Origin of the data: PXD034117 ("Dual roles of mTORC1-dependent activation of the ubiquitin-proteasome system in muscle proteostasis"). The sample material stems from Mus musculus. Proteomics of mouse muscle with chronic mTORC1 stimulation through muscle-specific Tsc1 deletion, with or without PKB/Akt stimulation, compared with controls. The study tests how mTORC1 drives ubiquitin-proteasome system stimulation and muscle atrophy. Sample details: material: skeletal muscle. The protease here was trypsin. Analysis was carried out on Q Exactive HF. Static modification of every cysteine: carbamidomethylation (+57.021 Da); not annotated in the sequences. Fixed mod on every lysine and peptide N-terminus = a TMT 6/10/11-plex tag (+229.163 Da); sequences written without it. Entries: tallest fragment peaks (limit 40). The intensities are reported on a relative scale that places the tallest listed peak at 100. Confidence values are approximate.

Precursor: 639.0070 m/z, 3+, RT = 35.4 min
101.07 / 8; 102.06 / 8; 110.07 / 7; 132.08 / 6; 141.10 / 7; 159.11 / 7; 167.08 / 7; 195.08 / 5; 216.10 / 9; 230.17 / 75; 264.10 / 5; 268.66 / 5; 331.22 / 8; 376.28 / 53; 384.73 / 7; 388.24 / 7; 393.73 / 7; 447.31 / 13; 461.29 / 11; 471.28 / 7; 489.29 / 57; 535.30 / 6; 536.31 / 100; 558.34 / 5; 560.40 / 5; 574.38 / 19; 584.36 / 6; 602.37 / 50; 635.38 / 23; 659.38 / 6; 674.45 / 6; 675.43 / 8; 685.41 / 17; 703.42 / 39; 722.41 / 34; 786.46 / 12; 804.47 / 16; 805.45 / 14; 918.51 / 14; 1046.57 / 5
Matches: {"TGTLTTNQM[Oxidation]SVCK": 0.99}
Elemental formula: C73[13C]8H141N19[15N]2O27S2
Monoisotopic mass: 1913.9956 Da
Matched intensity: 85%
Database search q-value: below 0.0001
Protein's organism: Mus musculus
Annotation: imm(Q) at 101.07; int(TN) at 216.10; cleaved tag at 230.17; y(2)^2+ at 268.66; b(1) at 331.22; y(1) at 376.28; b(2) at 388.24; a(3) at 461.29; b(3)-H2O at 471.28; b(3) at 489.29; y(2) at 536.31; a(4) at 574.38; b(4)-H2O at 584.36; b(4) at 602.37; y(3) at 635.38; a(5) at 675.43; b(5)-H2O at 685.41; b(5) at 703.42; y(4) at 722.41; b(6)-H2O at 786.46; b(6) at 804.47; y(5)-CH4SO at 805.45; b(7) at 918.51; b(8) at 1046.57